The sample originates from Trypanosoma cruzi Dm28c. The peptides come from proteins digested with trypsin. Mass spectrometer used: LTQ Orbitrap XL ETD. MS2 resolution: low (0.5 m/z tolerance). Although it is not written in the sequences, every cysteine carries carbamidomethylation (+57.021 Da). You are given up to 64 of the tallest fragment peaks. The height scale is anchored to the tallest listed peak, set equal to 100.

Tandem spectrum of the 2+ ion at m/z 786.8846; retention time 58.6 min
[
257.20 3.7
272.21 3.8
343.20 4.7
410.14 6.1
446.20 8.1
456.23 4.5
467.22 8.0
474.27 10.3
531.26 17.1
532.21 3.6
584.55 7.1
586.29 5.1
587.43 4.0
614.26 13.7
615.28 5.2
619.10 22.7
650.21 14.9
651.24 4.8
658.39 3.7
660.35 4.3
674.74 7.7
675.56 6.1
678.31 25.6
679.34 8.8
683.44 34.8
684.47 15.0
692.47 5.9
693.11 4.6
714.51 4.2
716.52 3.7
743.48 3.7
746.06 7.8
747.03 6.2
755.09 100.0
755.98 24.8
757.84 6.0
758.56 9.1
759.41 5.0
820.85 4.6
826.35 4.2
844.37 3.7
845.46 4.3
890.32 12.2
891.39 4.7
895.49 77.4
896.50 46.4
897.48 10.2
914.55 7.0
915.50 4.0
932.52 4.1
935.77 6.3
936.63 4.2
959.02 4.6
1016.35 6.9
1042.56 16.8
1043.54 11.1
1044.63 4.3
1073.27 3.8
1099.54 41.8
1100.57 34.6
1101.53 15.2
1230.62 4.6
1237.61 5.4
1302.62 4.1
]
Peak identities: y(2) = 272.21, y(3) = 343.20, a(3) = 446.20, b(3) = 474.27, b(4) = 531.26, b(4) isotope = 532.21, y(11)++ = 619.10, a(5) = 650.21, b(5)-H2O = 660.35, b(5) = 678.31, b(5) isotope = 679.34, y(6) = 683.44, y(6) isotope = 684.47, y(12)++ = 692.47, b(7) = 890.32, b(7) isotope = 891.39, y(8) = 895.49, y(8) isotope = 896.50, y(9) = 1042.56, y(9) isotope = 1043.54, y(10) = 1099.54, y(10) isotope = 1100.57, b(10) = 1230.62
Rank 1: (ac)-M(ox)FHGFPDVQIAPR (prob. 99%)
Chemical formula: C72H105N19O19S
Monoisotopic mass: 1571.7555 Da
Bond coverage: 8 of 12
Organism: Trypanosoma cruzi
Observed mass: 1571.755 Da